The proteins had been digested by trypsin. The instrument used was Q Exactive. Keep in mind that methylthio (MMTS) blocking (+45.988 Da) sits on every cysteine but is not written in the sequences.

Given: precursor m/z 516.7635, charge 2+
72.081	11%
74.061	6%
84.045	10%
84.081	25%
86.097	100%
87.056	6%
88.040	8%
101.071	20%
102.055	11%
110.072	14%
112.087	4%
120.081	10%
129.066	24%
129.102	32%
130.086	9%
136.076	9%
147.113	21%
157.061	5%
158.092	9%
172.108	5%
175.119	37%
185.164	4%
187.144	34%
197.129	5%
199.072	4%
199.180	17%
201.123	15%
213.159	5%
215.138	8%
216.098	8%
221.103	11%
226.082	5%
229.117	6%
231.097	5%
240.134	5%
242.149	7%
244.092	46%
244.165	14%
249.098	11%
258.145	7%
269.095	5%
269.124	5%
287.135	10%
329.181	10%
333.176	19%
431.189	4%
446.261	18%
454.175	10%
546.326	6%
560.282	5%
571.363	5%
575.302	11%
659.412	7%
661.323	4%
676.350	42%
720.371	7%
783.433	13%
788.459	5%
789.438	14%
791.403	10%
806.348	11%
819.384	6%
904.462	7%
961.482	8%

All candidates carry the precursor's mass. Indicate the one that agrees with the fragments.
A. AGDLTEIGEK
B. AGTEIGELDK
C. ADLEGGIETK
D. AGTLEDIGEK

AGDLTEIGEK (A). Matched fragment ions of the b and y series: 10 for A, 4 for B, 2 for C and 6 for D.

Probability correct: 0.99
Assignments: 74.061: T immonium, 84.045: E-H2O immonium, 84.081: K-NH3 immonium, 86.097: L/I immonium, 88.040: D immonium, 101.071: a2, 102.055: E immonium, 129.066: b2, 129.102: y1-H2O, 130.086: y1-NH3, 147.113: y1, 187.144: internal LT-CO, 197.129: internal LT-H2O, 201.123: internal DL-CO, 215.138: internal LT, 216.098: a3, 226.082: b3-H2O, 229.117: internal DL, 231.097: internal TE, 244.092: b3, 258.145: y2-H2O, 333.176: y3, 446.261: y4, 575.302: y5, 676.350: y6, 789.438: y7, 904.462: y8, 961.482: y9